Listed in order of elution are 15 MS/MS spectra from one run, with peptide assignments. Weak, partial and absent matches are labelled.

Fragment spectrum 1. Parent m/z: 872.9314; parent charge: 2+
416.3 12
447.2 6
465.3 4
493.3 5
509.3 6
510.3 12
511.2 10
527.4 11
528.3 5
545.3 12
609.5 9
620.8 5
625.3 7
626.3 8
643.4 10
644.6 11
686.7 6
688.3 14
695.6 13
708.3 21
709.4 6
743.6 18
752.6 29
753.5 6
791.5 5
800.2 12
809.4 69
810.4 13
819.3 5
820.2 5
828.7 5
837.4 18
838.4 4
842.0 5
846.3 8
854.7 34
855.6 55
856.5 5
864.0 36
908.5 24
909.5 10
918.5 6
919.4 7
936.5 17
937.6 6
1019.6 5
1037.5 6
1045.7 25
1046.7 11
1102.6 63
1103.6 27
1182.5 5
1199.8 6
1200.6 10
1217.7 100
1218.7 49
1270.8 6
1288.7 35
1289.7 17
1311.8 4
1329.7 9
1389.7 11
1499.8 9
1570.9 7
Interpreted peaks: 416.3 = y_4, 545.3 = y_5, 708.3 = y_6, 809.4 = y_7, 908.5 = y_8, 1045.7 = y_9, 1102.6 = y_10, 1217.7 = y_11, 609.5 = y_11++, 1288.7 = y_12, 1389.7 = y_13, 695.6 = y_13++, 752.6 = y_14++, 643.4 = b_7, 837.4 = b_9, 936.5 = b_10, 1037.5 = b_11, 1200.6 = b_12, 1329.7 = b_13, 1499.8 = b_15, 1570.9 = b_16, 527.4 = y_5-H2O, 791.5 = y_7-H2O, 1270.8 = y_12-H2O, 743.6 = y_14-H2O++, 510.3 = b_6-H2O, 625.3 = b_7-H2O, 626.3 = b_7-NH3, 819.3 = b_9-H2O, 918.5 = b_10-H2O, 919.4 = b_10-NH3, 1019.6 = b_11-H2O, 1182.5 = b_12-H2O, 1311.8 = b_13-H2O, 864.0 = p-H2O++, 709.4 = y_6 iso1, 810.4 = y_7 iso1, 838.4 = b_9 iso1, 909.5 = y_8 iso1, 937.6 = b_10 iso1, 1046.7 = y_9 iso1, 1103.6 = y_10 iso1, 1218.7 = y_11 iso1, 1289.7 = y_12 iso1
Leading candidate: AGLNTAN(deam)GHVTYEAVAR
Probability: 99%
Elemental formula: C74H117N23O26

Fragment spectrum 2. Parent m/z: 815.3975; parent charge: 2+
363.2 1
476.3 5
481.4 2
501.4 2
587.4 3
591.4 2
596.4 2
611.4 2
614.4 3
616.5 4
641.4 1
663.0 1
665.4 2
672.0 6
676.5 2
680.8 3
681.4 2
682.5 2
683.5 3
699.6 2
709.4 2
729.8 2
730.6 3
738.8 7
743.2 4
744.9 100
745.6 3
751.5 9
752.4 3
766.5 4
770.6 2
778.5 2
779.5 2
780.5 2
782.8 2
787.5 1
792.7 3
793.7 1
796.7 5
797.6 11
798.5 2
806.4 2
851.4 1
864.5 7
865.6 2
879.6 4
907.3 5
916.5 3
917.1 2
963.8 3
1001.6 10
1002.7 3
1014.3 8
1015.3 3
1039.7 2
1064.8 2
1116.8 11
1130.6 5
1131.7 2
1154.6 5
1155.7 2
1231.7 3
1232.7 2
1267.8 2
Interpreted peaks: 363.2 = y_3, 476.3 = y_4, 591.4 = y_5, 751.5 = y_6, 864.5 = y_7, 1001.6 = y_8, 501.4 = y_8++, 1130.6 = y_9, 1231.7 = y_10, 616.5 = y_10++, 730.6 = y_12++, 766.5 = b_7, 879.6 = b_8, 1154.6 = b_10, 752.4 = y_6 iso1, 865.6 = y_7 iso1, 1002.7 = y_8 iso1, 1131.7 = y_9 iso1, 1155.7 = b_10 iso1, 1232.7 = y_10 iso1
Leading candidate: GLVETEHIC(cam)DITSR
Probability: 99%
Elemental formula: C67H112N20O25S | Specificity: one end was not made by the enzyme

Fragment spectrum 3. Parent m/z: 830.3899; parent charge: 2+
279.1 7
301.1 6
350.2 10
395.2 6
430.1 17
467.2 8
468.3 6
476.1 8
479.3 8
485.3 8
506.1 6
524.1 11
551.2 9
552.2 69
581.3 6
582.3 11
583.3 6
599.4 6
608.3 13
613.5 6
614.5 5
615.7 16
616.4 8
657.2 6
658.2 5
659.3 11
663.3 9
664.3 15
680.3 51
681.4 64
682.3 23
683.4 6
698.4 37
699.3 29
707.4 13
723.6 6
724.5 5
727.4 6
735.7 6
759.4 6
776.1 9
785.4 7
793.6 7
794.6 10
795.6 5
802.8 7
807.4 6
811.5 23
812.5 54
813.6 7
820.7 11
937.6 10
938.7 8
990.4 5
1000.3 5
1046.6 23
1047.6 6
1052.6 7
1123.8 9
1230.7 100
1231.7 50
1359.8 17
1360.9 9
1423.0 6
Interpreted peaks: 479.3 = y_4, 608.3 = y_5, 707.4 = y_6, 1046.6 = y_9, 524.1 = y_9++, 1230.7 = y_11, 615.7 = y_11++, 1359.8 = y_12, 680.3 = y_12++, 301.1 = b_3, 430.1 = b_4, 1052.6 = b_10, 807.4 = b_8-NH3, 1047.6 = y_9 iso1, 1231.7 = y_11 iso1, 1360.9 = y_12 iso1
Leading candidate: NGEEPSPIEVEAFNK
Probability: 80%

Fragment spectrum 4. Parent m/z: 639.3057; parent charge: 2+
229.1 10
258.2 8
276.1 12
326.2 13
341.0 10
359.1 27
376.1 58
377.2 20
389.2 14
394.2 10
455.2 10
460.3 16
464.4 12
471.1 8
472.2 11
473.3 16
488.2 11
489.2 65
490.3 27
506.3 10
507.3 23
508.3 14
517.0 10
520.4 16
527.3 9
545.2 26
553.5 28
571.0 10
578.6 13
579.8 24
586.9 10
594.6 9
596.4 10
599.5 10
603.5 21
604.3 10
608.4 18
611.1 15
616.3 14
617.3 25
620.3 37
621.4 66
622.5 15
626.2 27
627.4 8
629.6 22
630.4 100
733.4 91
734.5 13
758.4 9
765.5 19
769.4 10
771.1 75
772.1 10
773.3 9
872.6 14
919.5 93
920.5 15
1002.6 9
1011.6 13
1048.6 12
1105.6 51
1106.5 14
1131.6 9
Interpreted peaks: 276.1 = y_2, 389.2 = y_3, 520.4 = y_4, 733.4 = y_6, 919.5 = y_7, 460.3 = y_7++, 1048.6 = y_8, 1105.6 = y_9, 553.5 = y_9++, 359.1 = b_4, 545.2 = b_5, 758.4 = b_7, 1002.6 = b_9, 1131.6 = b_10, 258.2 = y_2-H2O, 617.3 = y_5-NH3, 527.3 = b_5-H2O, 626.2 = b_6-H2O, 630.4 = p-H2O++, 627.4 = b_6-H2O iso1, 734.5 = y_6 iso1, 920.5 = y_7 iso1, 1106.5 = y_9 iso1
Leading candidate: ATGEWVNMIEK
Probability: 90%
Elemental formula: C56H88N14O18S | Specificity: one end was not made by the enzyme

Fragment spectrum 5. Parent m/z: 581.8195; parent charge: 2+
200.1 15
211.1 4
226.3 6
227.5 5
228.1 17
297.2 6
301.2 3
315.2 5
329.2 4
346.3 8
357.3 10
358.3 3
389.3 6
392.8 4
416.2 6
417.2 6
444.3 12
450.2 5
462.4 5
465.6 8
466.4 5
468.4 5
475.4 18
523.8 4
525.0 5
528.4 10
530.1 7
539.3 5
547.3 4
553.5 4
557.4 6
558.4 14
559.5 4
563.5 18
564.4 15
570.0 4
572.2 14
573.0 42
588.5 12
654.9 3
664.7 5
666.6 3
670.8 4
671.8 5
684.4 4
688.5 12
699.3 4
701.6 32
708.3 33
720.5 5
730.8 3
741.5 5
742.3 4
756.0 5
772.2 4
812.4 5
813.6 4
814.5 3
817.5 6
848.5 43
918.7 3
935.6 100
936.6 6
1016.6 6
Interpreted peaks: 346.3 = y_3, 475.4 = y_4, 588.5 = y_5, 701.6 = y_6, 848.5 = y_7, 935.6 = y_8, 468.4 = y_8++, 228.1 = b_2, 315.2 = b_3, 462.4 = b_4, 688.5 = b_6, 817.5 = b_7, 1016.6 = b_9, 329.2 = y_3-NH3, 684.4 = y_6-NH3, 211.1 = b_2-NH3, 297.2 = b_3-H2O, 444.3 = b_4-H2O, 557.4 = b_5-H2O, 558.4 = b_5-NH3, 200.1 = a_2 or y_2-H2O, 573.0 = p-H2O++, 559.5 = b_5-NH3 iso1, 936.6 = y_8 iso1
Leading candidate: NLSFIIEQAK
Probability: 90%
Elemental formula: C53H87N13O16 | Specificity: one end was not made by the enzyme

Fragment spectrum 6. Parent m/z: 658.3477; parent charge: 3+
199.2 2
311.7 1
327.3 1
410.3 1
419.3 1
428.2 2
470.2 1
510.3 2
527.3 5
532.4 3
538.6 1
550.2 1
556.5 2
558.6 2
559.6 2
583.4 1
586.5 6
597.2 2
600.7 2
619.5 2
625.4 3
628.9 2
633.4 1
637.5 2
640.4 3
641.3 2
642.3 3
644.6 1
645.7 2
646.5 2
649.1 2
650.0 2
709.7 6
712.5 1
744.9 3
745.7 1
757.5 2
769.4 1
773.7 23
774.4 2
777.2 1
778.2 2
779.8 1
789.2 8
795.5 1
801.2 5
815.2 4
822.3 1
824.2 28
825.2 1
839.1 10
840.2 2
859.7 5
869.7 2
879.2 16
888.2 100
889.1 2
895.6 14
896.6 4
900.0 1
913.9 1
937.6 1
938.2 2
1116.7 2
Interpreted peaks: 532.4 = y_4, 709.7 = y_12++, 744.9 = y_13++, 773.7 = y_14++, 824.2 = y_15++, 859.7 = y_16++, 888.2 = y_17++, 428.2 = b_5, 778.2 = b_16++, 879.2 = y_17-H2O++
Leading candidate: VVGATGAVGQQMLKTLEDR
Probability: 99%
Elemental formula: C83H145N25O28S | Specificity: one end was not made by the enzyme

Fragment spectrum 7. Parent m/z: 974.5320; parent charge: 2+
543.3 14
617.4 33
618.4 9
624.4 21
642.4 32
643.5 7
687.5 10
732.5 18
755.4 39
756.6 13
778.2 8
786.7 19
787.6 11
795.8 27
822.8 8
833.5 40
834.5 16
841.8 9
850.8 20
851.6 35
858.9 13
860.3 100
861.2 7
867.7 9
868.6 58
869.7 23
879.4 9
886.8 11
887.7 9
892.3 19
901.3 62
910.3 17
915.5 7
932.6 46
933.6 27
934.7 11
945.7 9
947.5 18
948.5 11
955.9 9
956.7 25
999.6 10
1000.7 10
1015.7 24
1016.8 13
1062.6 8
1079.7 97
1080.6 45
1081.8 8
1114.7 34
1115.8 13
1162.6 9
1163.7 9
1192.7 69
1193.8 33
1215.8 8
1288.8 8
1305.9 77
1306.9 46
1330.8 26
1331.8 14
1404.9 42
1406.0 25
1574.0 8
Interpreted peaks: 617.4 = y_5, 732.5 = y_6, 833.5 = y_7, 932.6 = y_8, 1079.7 = y_9, 1192.7 = y_10, 1305.9 = y_11, 1404.9 = y_12, 795.8 = y_14++, 860.3 = y_15++, 543.3 = b_5, 642.4 = b_6, 755.4 = b_7, 868.6 = b_8, 1015.7 = b_9, 1114.7 = b_10, 1215.8 = b_11, 1330.8 = b_12, 1574.0 = b_14, 901.3 = b_16++, 915.5 = y_8-NH3, 1062.6 = y_9-NH3, 1288.8 = y_11-NH3, 624.4 = b_6-H2O, 618.4 = y_5 iso1, 643.5 = b_6 iso1, 756.6 = b_7 iso1, 834.5 = y_7 iso1, 869.7 = b_8 iso1, 933.6 = y_8 iso1, 1016.8 = b_9 iso1, 1080.6 = y_9 iso1, 1115.8 = b_10 iso1, 1193.8 = y_10 iso1, 1306.9 = y_11 iso1, 1331.8 = b_12 iso1, 1406.0 = y_12 iso1
Leading candidate: LDEGKVLLFVTDNEKVK picked at isotope +1
Probability: 85%
Elemental formula: C88H147N21O28

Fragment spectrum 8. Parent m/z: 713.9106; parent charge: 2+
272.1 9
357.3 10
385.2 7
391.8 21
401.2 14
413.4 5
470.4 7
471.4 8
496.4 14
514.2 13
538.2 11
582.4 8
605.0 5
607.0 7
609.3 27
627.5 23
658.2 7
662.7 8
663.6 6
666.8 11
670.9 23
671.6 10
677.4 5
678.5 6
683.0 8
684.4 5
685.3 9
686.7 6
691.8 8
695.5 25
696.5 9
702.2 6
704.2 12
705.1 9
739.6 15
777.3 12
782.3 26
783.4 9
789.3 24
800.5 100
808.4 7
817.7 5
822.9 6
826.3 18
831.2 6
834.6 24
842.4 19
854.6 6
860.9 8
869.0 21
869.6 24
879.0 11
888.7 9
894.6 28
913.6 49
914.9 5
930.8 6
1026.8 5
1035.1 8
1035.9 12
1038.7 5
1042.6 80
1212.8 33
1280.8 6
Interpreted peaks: 800.5 = y_7, 913.6 = y_8, 1042.6 = y_9, 1212.8 = y_11, 607.0 = y_11++, 272.1 = b_3, 385.2 = b_4, 514.2 = b_5, 627.5 = b_6, 1038.7 = b_10, 1280.8 = b_12, 470.4 = y_4-H2O, 471.4 = y_4-NH3, 391.8 = y_7-H2O++, 496.4 = b_5-H2O, 609.3 = b_6-H2O, 357.3 = a_4
Leading candidate: TLGIELPNTVELK
Probability: 99%
Elemental formula: C64H111N15O21 | Specificity: one end was not made by the enzyme

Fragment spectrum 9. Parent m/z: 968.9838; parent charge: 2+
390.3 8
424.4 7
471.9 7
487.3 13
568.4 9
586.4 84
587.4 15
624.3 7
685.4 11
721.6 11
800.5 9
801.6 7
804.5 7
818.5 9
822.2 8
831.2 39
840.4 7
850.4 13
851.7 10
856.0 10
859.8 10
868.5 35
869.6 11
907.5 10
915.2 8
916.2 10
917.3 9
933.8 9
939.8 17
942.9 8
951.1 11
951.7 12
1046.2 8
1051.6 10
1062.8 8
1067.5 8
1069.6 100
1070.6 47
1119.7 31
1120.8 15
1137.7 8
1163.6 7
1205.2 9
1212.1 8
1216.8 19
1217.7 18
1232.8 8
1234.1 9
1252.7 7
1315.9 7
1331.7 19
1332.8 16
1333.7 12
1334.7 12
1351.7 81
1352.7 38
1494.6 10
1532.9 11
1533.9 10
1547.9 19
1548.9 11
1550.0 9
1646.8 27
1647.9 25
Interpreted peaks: 487.3 = y_5, 586.4 = y_6, 804.5 = y_8, 1062.8 = y_10, 1119.7 = y_11, 1232.8 = y_12, 1532.9 = y_15, 831.2 = y_16++, 818.5 = b_7, 1351.7 = b_12, 568.4 = y_6-H2O, 822.2 = y_16-H2O++, 800.5 = b_7-H2O, 1334.7 = b_12-NH3, 1252.7 = a_11, 587.4 = y_6 iso1, 1120.8 = y_11 iso1, 1352.7 = b_12 iso1, 1533.9 = y_15 iso1
Leading candidate: LYQN(deam)GQIGEEFAVVGVGR
Probability: 75%
Lower-ranked matches: LYQNGQ(deam)IGEEFAVVGVGR, probability 15%; LYQ(deam)NGQIGEEFAVVGVGR, probability 10%

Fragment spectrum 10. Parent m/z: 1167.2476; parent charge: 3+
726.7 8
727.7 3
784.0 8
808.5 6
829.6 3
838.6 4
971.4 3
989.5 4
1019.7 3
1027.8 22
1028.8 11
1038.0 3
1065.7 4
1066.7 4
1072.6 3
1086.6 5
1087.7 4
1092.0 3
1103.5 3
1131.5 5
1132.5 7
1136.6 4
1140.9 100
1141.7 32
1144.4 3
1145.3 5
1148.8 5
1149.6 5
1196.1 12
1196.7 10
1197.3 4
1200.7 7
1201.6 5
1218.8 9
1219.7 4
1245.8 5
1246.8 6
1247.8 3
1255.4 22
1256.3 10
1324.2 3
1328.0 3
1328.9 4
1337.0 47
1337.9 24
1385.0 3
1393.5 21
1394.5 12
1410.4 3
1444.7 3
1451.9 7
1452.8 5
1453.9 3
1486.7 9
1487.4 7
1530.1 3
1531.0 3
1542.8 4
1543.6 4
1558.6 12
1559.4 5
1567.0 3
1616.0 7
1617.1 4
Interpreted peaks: 838.6 = y_7, 1065.7 = y_9, 1451.9 = y_13, 726.7 = y_13++, 1567.0 = y_14, 1027.8 = y_18++, 1140.9 = y_20++, 1255.4 = y_22++, 1337.0 = y_23++, 1393.5 = y_24++, 1486.7 = y_25++, 1558.6 = y_27++, 1616.0 = y_28++, 989.5 = b_9, 1218.8 = b_11, 1444.7 = b_13, 808.5 = b_8-H2O, 1072.6 = b_10-H2O, 1200.7 = b_11-H2O, 1196.1 = y_21-H2O++ or y_21-NH3++, 1219.7 = b_11 iso1, 1452.8 = y_13 iso1
Leading candidate: GPIDGSWIYTQPEPYNIN(deam)GETVQVYKTGITR picked at isotope +2
Probability: 70%

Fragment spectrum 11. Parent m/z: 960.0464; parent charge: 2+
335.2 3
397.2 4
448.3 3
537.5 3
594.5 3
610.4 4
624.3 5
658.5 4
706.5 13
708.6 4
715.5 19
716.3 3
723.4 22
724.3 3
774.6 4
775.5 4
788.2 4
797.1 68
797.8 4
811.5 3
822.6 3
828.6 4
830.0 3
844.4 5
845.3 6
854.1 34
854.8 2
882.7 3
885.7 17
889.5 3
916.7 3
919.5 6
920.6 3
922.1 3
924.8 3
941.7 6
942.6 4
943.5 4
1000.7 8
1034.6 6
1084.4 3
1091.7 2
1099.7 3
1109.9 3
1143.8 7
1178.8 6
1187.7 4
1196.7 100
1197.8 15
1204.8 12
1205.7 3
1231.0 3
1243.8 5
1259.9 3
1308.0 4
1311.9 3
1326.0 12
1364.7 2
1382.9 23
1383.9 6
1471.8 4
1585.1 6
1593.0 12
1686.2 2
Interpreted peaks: 335.2 = y_3, 448.3 = y_4, 658.5 = y_6, 715.5 = y_7, 828.6 = y_8, 885.7 = y_9, 1000.7 = y_10, 1099.7 = y_11, 1196.7 = y_12, 1326.0 = y_13, 1382.9 = y_14, 1593.0 = y_16, 797.1 = y_16++, 854.1 = y_17++, 537.5 = b_5, 594.5 = b_6, 723.4 = b_7, 919.5 = b_9, 1034.6 = b_10, 1091.7 = b_11, 1204.8 = b_12, 1471.8 = b_15, 1585.1 = b_16, 1686.2 = b_17, 811.5 = y_8-NH3, 1178.8 = y_12-H2O, 1364.7 = y_14-H2O, 706.5 = b_7-NH3, 1187.7 = b_12-NH3, 1243.8 = b_13-H2O, 716.3 = y_7 iso1, 724.3 = b_7 iso1, 920.6 = b_9 iso1, 1197.8 = y_12 iso1, 1205.7 = b_12 iso1, 1383.9 = y_14 iso1
Leading candidate: IVNPLGQ(deam)PVDGLGPILTSK
Probability: 99%
Elemental formula: C87H147N21O27

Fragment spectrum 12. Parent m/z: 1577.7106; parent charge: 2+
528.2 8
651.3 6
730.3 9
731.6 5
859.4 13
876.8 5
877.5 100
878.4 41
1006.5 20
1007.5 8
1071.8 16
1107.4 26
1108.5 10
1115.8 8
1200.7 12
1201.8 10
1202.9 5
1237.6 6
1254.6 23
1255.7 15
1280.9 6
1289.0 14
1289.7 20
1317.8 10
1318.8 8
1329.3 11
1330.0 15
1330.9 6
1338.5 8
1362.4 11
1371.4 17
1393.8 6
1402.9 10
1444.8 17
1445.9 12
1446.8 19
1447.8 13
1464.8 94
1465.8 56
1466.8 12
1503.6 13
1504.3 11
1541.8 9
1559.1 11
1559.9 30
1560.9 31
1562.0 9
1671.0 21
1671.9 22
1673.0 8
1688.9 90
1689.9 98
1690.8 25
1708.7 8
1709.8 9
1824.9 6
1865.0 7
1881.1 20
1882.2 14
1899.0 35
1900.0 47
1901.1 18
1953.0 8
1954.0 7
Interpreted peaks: 651.3 = y_6, 877.5 = y_8, 1006.5 = y_9, 1107.4 = y_10, 1254.6 = y_11, 1464.8 = y_13, 1708.7 = y_15, 1953.0 = y_17, 1071.8 = b_9, 1200.7 = b_10, 1444.8 = b_12, 1559.9 = b_13, 1688.9 = b_14, 1899.0 = b_16, 859.4 = y_8-H2O, 1237.6 = y_11-NH3, 1541.8 = b_13-H2O, 1671.0 = b_14-H2O, 1881.1 = b_16-H2O, 1446.8 = y_13-H2O or y_25-H2O++, 1503.6 = b_26++ or y_26-H2O++, 878.4 = y_8 iso1, 1007.5 = y_9 iso1, 1108.5 = y_10 iso1, 1201.8 = b_10 iso1, 1255.7 = y_11 iso1, 1445.9 = b_12 iso1, 1465.8 = y_13 iso1, 1560.9 = b_13 iso1, 1671.9 = b_14-H2O iso1, 1689.9 = b_14 iso1, 1709.8 = y_15 iso1, 1882.2 = b_16-H2O iso1, 1900.0 = b_16 iso1, 1954.0 = y_17 iso1
Leading candidate: ELGIYPRELEEDDEPLFTEPETAESDE picked at isotope +2
Probability: 99%
Elemental formula: C136H202N30O56

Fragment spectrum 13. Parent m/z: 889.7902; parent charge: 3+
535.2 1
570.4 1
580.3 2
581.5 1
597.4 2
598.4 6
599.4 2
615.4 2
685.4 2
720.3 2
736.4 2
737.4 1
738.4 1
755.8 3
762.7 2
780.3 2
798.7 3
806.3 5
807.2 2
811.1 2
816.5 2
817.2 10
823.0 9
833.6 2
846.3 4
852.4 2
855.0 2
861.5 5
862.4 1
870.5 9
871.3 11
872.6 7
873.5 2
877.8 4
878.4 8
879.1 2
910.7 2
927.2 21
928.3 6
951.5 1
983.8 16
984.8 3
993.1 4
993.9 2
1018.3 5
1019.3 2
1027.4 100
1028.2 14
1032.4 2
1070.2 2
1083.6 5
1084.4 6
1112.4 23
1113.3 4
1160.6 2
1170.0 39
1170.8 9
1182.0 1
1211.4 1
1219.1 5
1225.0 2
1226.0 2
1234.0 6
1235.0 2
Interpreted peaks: 870.5 = y_16++, 927.2 = y_17++, 983.8 = y_18++, 1027.4 = y_19++, 1083.6 = y_20++, 1112.4 = y_21++, 1170.0 = y_22++, 823.0 = y_23+++, 615.4 = b_6
Leading candidate: NSQDGISLIQTAEGALTETHAILQ(deam)R
Probability: 70%
Lower-ranked matches: NSQDGISLIQ(deam)TAEGALTETHAILQR, probability 5%

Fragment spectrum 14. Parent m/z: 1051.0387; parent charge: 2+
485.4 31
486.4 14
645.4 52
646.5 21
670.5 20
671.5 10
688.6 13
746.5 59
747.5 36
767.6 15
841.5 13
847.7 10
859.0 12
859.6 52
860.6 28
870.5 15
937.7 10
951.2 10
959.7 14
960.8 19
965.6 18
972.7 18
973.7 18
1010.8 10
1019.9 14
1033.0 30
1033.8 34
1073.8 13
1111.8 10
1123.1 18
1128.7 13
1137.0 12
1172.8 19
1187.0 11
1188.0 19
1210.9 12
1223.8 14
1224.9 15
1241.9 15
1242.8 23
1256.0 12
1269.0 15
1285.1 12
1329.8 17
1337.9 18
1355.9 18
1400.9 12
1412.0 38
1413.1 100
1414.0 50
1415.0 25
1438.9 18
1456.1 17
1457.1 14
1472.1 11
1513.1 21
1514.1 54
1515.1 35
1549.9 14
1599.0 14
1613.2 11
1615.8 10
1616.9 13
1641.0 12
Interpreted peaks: 485.4 = y_4, 645.4 = y_5, 746.5 = y_6, 859.6 = y_7, 972.7 = y_8, 1172.8 = y_10, 1400.9 = y_12, 1472.1 = y_13, 1242.8 = b_12, 1355.9 = b_13, 1616.9 = b_15, 1111.8 = b_11-H2O, 1337.9 = b_13-H2O, 1438.9 = b_14-H2O, 1599.0 = b_15-H2O, 486.4 = y_4 iso1, 646.5 = y_5 iso1, 747.5 = y_6 iso1, 860.6 = y_7 iso1
Leading candidate: NSVDLTADLQ(deam)ALLTC(cam)PNVR
Probability: 30%
Lower-ranked matches: NSVDLTADLQALLTC(cam)PNVR picked at isotope +1, probability 25%; NSVDLTADLQALLTC(cam)PN(deam)VR, probability 20%

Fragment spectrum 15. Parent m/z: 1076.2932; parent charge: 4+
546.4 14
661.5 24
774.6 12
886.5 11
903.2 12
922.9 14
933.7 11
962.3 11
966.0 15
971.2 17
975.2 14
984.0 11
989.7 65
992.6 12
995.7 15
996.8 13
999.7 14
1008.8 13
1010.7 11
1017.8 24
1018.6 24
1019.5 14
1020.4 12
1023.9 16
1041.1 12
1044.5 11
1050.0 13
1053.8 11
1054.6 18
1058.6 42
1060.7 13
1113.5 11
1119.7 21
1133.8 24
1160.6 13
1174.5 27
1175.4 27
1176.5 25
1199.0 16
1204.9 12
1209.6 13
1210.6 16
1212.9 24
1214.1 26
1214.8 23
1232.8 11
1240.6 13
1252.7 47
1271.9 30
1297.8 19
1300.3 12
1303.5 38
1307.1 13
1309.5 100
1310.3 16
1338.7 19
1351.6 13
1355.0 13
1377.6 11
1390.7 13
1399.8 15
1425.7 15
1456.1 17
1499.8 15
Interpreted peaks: 546.4 = y_5, 661.5 = y_6, 774.6 = y_7, 1119.7 = y_10, 1232.8 = y_11, 1390.7 = y_13, 1050.0 = b_20++, 1113.5 = b_21++, 1214.1 = b_23++, 1399.8 = b_26++, 1499.8 = b_28++, 1252.7 = b_35+++, 1271.9 = b_36+++, 1309.5 = b_37+++, 886.5 = y_8-NH3, 1204.9 = b_23-H2O++
Leading candidate: VRELVVQAGN(deam)TGTQDKATDLQSIQDEISALTDEIDGISNR picked at isotope +1
Probability: 75%
Lower-ranked matches: VRELVVQAGNTGTQDKATDLQSIQ(deam)DEISALTDEIDGISNR picked at isotope +1, probability 15%

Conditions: Taxonomy: Bacillus subtilis subsp. subtilis str. 168. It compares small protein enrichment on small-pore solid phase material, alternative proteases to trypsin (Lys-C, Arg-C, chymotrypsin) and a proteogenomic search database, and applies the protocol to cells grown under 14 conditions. Recorded for this sample: strain: 168 trp+; material: cells (intracellular proteins); extract: Arg-C digest; method: LTQ Orbitrap Elite, CID. The digestion used trypsin. Note that fragmentation was by CID. Expect fragment mass errors of up to 0.5 m/z.